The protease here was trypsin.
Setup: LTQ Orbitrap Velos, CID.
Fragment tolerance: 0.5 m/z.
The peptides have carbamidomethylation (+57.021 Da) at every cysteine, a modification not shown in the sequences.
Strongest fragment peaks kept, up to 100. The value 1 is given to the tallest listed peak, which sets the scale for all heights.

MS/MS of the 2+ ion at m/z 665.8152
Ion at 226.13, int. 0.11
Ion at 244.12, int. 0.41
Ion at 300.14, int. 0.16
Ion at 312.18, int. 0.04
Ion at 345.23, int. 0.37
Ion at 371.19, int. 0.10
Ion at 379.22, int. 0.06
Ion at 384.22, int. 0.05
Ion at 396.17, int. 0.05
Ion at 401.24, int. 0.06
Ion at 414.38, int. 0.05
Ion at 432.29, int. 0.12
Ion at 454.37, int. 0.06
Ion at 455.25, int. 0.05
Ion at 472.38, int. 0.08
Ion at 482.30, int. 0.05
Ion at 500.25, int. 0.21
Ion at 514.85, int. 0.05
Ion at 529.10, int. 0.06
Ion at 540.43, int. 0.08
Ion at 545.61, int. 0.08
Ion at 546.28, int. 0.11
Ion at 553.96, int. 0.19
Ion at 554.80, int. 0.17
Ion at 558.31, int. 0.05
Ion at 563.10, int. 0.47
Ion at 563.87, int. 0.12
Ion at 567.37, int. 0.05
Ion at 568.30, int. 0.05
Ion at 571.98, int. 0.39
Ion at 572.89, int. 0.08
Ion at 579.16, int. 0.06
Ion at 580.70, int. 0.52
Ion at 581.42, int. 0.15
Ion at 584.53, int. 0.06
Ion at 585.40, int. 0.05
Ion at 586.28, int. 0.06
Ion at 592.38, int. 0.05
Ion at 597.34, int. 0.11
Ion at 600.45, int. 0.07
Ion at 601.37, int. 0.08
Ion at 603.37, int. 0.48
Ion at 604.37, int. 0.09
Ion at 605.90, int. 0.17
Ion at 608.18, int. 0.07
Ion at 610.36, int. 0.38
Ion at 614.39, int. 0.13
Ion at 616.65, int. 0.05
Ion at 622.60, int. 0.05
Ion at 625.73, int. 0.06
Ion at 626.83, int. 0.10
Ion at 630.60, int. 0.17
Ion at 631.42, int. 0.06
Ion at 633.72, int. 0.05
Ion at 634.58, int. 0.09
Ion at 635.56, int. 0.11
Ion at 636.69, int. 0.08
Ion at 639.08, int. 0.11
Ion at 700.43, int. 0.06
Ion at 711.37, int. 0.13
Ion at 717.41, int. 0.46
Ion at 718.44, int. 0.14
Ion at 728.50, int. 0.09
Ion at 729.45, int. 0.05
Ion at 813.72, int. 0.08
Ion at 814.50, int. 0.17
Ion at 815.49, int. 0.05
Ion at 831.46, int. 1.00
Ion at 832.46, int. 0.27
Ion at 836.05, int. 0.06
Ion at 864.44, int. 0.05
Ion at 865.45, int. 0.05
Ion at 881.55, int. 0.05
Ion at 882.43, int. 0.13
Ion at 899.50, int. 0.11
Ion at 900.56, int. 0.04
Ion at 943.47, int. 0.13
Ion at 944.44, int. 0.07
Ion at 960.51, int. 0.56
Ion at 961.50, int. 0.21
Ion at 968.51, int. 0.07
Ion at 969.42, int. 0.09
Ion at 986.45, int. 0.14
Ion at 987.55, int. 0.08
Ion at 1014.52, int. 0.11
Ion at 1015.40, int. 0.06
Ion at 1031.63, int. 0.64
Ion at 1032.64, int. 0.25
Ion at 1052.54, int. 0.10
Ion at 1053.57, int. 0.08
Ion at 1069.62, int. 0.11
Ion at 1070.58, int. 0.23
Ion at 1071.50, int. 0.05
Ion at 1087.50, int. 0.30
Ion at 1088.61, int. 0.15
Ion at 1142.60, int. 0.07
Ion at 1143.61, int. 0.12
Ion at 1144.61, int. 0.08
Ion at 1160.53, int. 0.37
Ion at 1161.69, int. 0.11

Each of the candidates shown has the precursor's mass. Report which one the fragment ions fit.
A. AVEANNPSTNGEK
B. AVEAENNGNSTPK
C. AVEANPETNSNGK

Option B.

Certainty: 99%
Peak identities: 244.12 (y2), 345.23 (y3), 432.29 (y4), 546.28 (y5), 603.37 (y6), 717.41 (y7), 831.46 (y8), 960.51 (y9), 1031.63 (y10), 1160.53 (y11), 580.70 (y11++), 630.60 (y12++), 300.14 (b3), 371.19 (b4), 500.25 (b5), 614.39 (b6), 728.50 (b7), 899.50 (b9), 986.45 (b10), 1087.50 (b11), 226.13 (y2-H2O), 943.47 (y9-NH3), 1014.52 (y10-NH3), 1142.60 (y11-H2O), 571.98 (y11-H2O++), 482.30 (b5-H2O), 597.34 (b6-NH3), 711.37 (b7-NH3), 882.43 (b9-NH3), 968.51 (b10-H2O), 969.42 (b10-NH3), 604.37 (y6 13C), 718.44 (y7 13C), 729.45 (b7 13C), 832.46 (y8 13C), 900.56 (b9 13C), 944.44 (y9-NH3 13C), 961.50 (y9 13C), 987.55 (b10 13C), 1015.40 (y10-NH3 13C), 1032.64 (y10 13C), 1088.61 (b11 13C), 1161.69 (y11 13C)